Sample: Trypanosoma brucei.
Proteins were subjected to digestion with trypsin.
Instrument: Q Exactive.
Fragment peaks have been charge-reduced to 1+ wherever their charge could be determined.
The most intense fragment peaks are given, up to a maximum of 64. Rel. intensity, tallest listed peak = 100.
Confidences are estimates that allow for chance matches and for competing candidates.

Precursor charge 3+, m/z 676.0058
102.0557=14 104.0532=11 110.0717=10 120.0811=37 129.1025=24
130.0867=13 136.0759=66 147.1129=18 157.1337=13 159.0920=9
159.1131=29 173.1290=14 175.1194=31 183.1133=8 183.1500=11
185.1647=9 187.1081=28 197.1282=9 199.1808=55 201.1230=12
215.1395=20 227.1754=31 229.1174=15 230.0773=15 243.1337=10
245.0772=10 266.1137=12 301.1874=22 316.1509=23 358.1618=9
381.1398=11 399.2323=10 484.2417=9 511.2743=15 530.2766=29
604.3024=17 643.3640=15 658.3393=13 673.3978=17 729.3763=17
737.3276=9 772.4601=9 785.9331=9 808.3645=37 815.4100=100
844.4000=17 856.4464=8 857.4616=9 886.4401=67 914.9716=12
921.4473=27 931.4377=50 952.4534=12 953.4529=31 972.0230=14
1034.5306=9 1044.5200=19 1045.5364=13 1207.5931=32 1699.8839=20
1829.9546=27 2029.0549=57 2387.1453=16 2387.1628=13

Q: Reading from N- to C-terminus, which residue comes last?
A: Arginine, symbol R.

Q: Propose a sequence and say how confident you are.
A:
* ILASYGDVYISDAFGAAHR, confident

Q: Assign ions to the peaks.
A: 110.0717 (imm H) | 120.0811 (imm F) | 136.0759 (imm Y) | 175.1194 (y1) | 199.1808 (a2) | 227.1754 (b2) | 316.1509 (internal ISD) | 511.2743 (y5) | 604.3024 (y11^2) | 658.3393 (y6) | 729.3763 (y7) | 844.4000 (y8) | 931.4377 (y9) | 1044.5200 (y10) | 1207.5931 (y11)